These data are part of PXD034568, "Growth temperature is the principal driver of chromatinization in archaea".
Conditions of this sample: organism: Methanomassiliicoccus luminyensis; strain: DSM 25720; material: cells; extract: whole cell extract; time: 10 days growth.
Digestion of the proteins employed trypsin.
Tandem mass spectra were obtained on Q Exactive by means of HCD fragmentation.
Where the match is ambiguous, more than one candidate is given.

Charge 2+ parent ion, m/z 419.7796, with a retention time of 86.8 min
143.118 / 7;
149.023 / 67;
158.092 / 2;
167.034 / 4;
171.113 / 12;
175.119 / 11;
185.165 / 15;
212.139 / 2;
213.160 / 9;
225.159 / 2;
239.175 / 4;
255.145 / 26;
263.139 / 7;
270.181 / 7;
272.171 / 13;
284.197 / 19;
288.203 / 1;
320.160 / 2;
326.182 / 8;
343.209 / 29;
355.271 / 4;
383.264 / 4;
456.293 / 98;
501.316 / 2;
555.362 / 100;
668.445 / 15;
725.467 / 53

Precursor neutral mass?
Take the m/z, subtract 1.00728, multiply what remains by 2, and you get 837.545 Da.

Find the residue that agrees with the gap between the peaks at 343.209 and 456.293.
The difference is 113.084, which corresponds to leucine or isoleucine (L/I), residue mass 113.084.

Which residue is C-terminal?
The residue is arginine (R).

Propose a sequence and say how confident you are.
LGIVLAPR 99%

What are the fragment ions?
y1	175.12
y2	272.17
y3	343.21
y4	456.29
y5	555.36
y6	668.45
y7	725.47
b2	171.11
b3	284.20
b4	383.26
y1-17	158.09
y2-17	255.15
y3-17	326.18
a2	143.12
a4	355.27
int IV-28	185.17
int IV	213.16
int GIV	270.18

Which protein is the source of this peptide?
Large ribosomal subunit protein uL1 (rpl1P, R9T3J3, Methanomassiliicoccus intestinalis), residues 119 to 126.

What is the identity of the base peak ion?
m/z 555.362, ion y5, the last 5 residues (VLAPR), charge 1+.

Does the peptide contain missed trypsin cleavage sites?
Count: 0.